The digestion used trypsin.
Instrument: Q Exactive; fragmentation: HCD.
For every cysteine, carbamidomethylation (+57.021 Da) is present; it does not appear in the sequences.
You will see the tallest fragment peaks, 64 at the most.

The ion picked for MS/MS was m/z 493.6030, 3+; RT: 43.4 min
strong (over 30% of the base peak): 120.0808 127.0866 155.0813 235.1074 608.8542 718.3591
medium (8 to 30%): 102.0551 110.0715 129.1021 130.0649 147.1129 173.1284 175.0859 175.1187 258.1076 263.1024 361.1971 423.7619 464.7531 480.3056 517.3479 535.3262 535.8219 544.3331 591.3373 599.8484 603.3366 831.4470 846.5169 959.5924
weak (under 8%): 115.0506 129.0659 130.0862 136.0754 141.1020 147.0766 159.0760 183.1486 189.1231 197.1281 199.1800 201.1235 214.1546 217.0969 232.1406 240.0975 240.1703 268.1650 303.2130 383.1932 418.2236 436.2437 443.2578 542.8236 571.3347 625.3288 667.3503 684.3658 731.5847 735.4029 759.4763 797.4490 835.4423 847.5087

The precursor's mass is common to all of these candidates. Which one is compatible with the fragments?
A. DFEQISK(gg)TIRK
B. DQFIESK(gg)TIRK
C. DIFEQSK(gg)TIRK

The peptide is DFEQISK(gg)TIRK (A). Series b and y, matched ions: 10 for A, 6 for B and 6 for C.

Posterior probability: 99%
Fragment annotation:
- 102.0551: imm E
- 120.0808: imm F
- 129.1021: y(1)-18
- 130.0862: y(1)-17
- 147.1129: y(1)
- 173.1284: internal IS-28
- 201.1235: internal IS
- 235.1074: a(2)
- 240.0975: internal EQ-18
- 258.1076: internal EQ
- 263.1024: b(2)
- 303.2130: y(2)
- 423.7619: y(6)^2
- 480.3056: y(7)^2
- 517.3479: y(4)
- 535.3262: y(8)-18^2
- 535.8219: y(8)-17^2
- 544.3331: y(8)^2
- 599.8484: y(9)-18^2
- 608.8542: y(9)^2
- 846.5169: y(6)
- 959.5924: y(7)